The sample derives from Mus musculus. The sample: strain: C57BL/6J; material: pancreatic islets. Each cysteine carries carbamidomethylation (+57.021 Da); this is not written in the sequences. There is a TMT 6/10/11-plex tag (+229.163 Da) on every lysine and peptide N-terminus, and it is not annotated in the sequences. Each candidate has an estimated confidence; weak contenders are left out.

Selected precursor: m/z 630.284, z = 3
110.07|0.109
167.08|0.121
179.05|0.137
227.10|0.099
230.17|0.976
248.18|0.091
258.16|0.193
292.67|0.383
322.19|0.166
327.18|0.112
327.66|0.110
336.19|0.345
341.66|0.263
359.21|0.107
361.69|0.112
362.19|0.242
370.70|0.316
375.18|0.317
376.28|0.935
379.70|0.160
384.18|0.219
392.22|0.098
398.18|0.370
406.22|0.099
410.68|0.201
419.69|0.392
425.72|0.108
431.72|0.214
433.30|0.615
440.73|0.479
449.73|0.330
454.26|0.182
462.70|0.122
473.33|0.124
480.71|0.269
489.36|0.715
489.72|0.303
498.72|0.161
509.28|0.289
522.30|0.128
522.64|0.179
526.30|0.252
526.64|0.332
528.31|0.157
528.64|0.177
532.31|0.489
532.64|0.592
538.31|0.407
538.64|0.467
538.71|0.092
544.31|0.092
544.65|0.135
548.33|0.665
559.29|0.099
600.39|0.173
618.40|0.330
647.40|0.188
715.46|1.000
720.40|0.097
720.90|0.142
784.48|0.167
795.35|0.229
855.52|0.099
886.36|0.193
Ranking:
* ERS(+79.97)SS(+79.97)AS(+79.97)PELK, probability 90%
Theoretical neutral mass: 1887.8187 Da
Explained intensity: 35%
Bonds covered: 7 of 10
Assigned peaks: y1 = 376.28 | y2 = 489.36 | y3 = 618.40 | y4 = 715.46 | b1 = 359.21 | b2^2 = 258.16 | b3^2 = 341.66 | y3-18 = 600.39 | y5-98 = 784.48 | y6-98 = 855.52 | b3-98^2 = 292.67 | b4-98^2 = 336.19 | b5-98^2 = 419.69 | b7-98^2 = 538.71 | intact tag = 230.17